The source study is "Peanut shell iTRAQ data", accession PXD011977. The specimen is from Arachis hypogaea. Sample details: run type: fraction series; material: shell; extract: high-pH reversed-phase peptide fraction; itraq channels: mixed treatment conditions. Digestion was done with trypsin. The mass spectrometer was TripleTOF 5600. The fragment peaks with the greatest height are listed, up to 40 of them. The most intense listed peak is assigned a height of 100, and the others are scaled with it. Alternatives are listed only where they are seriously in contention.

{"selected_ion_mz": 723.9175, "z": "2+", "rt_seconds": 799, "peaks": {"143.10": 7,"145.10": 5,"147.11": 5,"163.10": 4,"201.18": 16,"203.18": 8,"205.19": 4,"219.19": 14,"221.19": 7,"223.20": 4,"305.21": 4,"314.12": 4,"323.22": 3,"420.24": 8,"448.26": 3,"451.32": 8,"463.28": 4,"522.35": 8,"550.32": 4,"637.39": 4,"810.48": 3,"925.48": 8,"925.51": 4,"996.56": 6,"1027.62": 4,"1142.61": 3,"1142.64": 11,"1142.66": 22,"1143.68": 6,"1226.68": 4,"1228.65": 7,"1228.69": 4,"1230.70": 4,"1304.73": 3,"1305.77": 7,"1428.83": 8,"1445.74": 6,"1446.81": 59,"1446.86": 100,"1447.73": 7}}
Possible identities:
- [iTRAQ8plex]-DQTFSLK[iTRAQ8plex] 55%
- [iTRAQ8plex]-GRMFEAK[iTRAQ8plex] 30%
More than one peptide fits the precursor and some of the fragments.
Annotation, assuming the first:
420.24: b1
451.32: y1
1027.62: y6